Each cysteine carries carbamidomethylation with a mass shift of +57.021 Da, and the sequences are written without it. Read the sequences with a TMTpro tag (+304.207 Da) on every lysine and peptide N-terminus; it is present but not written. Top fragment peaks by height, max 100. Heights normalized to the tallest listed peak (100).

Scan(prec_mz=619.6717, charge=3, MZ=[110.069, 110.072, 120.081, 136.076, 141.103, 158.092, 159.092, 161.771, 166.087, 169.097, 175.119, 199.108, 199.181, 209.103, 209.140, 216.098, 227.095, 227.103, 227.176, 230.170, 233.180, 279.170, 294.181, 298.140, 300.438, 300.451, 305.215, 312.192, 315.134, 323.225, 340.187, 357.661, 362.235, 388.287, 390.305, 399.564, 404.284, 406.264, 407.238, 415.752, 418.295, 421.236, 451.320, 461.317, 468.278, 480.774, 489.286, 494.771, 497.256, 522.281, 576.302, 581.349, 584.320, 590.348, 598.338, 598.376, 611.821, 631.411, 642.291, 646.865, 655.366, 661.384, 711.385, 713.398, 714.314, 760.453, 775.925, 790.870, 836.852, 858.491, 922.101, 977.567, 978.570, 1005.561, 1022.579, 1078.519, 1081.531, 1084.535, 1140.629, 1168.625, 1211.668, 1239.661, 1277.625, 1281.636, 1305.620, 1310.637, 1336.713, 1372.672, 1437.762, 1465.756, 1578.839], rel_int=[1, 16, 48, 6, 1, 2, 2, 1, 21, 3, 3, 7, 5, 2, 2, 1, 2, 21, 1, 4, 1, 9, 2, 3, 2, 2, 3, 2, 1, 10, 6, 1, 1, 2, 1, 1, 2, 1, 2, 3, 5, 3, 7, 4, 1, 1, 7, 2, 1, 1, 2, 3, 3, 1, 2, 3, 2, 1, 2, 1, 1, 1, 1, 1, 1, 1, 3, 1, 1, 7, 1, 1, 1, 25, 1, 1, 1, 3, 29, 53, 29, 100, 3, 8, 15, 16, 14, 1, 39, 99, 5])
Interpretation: RHPYFYAPELLF, probability 99%
Modified residues: only the fixed ones | Molecular formula: C86[13C]7H130N18[15N]2O20 | Calculated mass: 1855.9946 Da | Intensity explained: 79% | Bond coverage: 10 of 11 | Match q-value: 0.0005 | Species: Homo sapiens | Order taken from the database: P3-Y4
Fragment matches:
| m/z | ion |
|---|---|
| 166.087 | y1 |
| 279.170 | y2 |
| 461.317 | b1 |
| 598.376 | b2 |
| 858.491 | b4 |
| 1005.561 | b5 |
| 1168.625 | b6 |
| 1239.661 | b7 |
| 1336.713 | b8 |
| 1465.756 | b9 |
| 1578.839 | b10 |
| 581.349 | b2-NH3 |
| 421.236 | b4-NH3(2+) |
| 494.771 | b5-NH3(2+) |
| 576.302 | b6-NH3(2+) |
| 611.821 | b7-NH3(2+) |
| 977.567 | a5 |
| 1140.629 | a6 |
| 1211.668 | a7 |
| 1437.762 | a9 |
| 141.103 | AP-CO internal |
| 169.097 | AP internal |
| 199.108 | PE-CO internal |
| 199.181 | LL-CO internal |
| 227.103 | PE internal |
| 227.176 | LL internal |
| 298.140 | APE internal |
| 340.187 | PEL internal |
| 642.291 | PYFYA internal |
| 110.072 | immonium H |
| 120.081 | immonium F |
| 136.076 | immonium Y |
| 305.215 | intact tag |
| 978.570 | a5 M+1 |

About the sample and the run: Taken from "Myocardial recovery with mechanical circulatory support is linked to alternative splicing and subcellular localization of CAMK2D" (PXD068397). organism=Homo sapiens. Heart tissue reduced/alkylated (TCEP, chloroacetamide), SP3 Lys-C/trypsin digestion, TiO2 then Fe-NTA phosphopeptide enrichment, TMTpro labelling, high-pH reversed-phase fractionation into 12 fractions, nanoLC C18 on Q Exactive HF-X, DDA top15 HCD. Proteins were subjected to digestion with trypsin. Instrument | Q Exactive HF-X. These are deconvoluted peaks, so an ion of higher charge, the precursor included, can appear at its 1+ m/z.